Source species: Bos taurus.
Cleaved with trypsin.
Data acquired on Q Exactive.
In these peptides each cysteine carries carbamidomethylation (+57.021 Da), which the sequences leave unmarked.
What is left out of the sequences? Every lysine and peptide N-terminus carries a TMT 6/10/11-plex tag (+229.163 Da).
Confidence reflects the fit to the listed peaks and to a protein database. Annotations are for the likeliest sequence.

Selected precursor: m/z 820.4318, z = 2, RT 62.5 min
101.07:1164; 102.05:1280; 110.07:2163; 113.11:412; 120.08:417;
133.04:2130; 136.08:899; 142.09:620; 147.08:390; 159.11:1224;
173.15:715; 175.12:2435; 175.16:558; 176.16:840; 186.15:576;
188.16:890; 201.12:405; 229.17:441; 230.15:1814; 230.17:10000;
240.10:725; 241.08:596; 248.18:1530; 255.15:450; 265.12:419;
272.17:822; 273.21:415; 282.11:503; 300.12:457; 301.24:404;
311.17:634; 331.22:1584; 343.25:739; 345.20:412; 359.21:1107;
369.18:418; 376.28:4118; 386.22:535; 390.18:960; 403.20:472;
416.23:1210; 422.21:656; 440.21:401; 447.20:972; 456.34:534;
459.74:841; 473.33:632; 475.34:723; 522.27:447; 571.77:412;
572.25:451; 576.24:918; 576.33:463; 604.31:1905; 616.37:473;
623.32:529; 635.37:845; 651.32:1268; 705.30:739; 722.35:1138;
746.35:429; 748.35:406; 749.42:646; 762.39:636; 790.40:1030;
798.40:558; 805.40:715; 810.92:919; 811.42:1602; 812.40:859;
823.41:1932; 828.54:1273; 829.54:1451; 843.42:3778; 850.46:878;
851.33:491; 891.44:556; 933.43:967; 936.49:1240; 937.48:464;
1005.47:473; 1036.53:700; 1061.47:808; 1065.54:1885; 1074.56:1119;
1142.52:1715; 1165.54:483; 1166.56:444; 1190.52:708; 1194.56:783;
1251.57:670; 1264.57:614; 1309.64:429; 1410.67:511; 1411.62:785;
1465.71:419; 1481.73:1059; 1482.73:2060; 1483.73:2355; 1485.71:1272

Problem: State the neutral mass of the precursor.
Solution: It is 1638.849 Da, since (m/z − 1.00728) × 2 gives that value.

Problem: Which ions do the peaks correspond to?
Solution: 376.28 y1 +K, 475.34 y2 +V, 635.37 y3 +C, 749.42 y4 +N, 850.46 y5 +T, 1036.53 y6 +W, 1309.64 y9 +GSE, 331.22 b1 +T, 604.31 b4 +GSE, 790.40 b5 +W, 891.44 b6 +T, 1005.47 b7 +N, 1264.57 b9 +CV, 762.39 a5, 811.42 parent-H2O++, 102.05 immonium E, 133.04 immonium C(cam), 230.17 tag ion

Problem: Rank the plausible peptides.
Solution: TGSEWTNCVK (confidence 99%)

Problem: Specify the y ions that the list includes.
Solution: y1, y2, y3, y4, y5, y6 and y9.

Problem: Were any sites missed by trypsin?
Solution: No site was missed.

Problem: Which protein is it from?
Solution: Complement C2 (C2, Q3SYW2), residues 632 to 641.

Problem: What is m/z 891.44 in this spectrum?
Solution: The m/z 891.44 peak is b6, meaning the first 6 residues (TGSEWT), charge 1+.